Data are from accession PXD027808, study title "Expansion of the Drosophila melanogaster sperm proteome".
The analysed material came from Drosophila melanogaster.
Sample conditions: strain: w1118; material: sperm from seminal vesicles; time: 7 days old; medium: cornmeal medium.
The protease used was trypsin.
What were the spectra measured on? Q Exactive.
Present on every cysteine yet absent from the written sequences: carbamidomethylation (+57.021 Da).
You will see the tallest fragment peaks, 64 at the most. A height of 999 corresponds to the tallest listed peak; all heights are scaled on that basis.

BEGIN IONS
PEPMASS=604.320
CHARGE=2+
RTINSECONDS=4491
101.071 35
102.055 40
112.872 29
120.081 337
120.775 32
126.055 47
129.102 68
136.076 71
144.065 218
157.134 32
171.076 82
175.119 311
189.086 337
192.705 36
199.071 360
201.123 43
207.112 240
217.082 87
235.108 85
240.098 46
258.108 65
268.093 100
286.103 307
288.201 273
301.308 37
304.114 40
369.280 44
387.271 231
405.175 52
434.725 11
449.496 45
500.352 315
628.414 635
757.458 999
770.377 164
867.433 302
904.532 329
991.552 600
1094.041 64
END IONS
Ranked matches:
1) DTSFEQLVLR (99%)
Elemental formula: C53H86N14O18
Monoisotopic mass: 1206.6245 Da
Source protein: Fatty acid synthase (FASN1, B7Z001)
Position in protein: 1754-1763
Species: Drosophila melanogaster
Observed mass: 1206.625 Da
Peak labels: 101.071 immonium Q, 102.055 immonium E, 120.081 immonium F, 175.119 y1, 189.086 a2, 199.071 b2-H2O, 207.112 int(SF-CO), 217.082 b2, 235.108 int(SF), 240.098 int(EQ-H2O), 258.108 int(EQ), 286.103 b3-H2O, 288.201 y2, 304.114 b3, 387.271 y3, 405.175 int(FEQ), 500.352 y4, 628.414 y5, 757.458 y6, 904.532 y7, 991.552 y8